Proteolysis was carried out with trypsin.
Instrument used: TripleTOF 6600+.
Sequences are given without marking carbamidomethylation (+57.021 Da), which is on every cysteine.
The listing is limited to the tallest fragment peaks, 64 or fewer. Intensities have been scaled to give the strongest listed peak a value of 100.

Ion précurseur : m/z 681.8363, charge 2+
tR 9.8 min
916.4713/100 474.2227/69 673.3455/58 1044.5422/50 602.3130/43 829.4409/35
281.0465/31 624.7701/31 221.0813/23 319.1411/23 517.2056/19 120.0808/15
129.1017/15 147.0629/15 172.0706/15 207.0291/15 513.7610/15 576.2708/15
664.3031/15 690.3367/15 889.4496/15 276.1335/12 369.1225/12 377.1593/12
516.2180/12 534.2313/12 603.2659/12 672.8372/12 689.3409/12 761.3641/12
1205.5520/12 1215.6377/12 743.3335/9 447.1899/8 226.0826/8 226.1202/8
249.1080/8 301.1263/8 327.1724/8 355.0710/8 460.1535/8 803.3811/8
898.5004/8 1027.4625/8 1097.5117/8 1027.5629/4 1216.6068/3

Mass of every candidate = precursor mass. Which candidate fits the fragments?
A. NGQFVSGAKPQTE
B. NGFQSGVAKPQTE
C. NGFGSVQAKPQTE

B. Matched b and y ion counts: 10 for A, 14 for B and 10 for C.

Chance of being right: 99%
Identified fragments:
120.0808 → Imm-F
172.0706 → b2
226.1202 → internal-PQ
249.1080 → y2
276.1335 → internal-FQ
301.1263 → b3-H2O
319.1411 → b3
377.1593 → y3
447.1899 → b4
474.2227 → y4
513.7610 → y10-H2O²⁺
516.2180 → b5-H2O
517.2056 → b5-NH3
534.2313 → b5
602.3130 → y5
672.8372 → precursor-H2O²⁺
673.3455 → y6
743.3335 → b8-H2O
761.3641 → b8
829.4409 → y8
889.4496 → b9
916.4713 → y9
1044.5422 → y10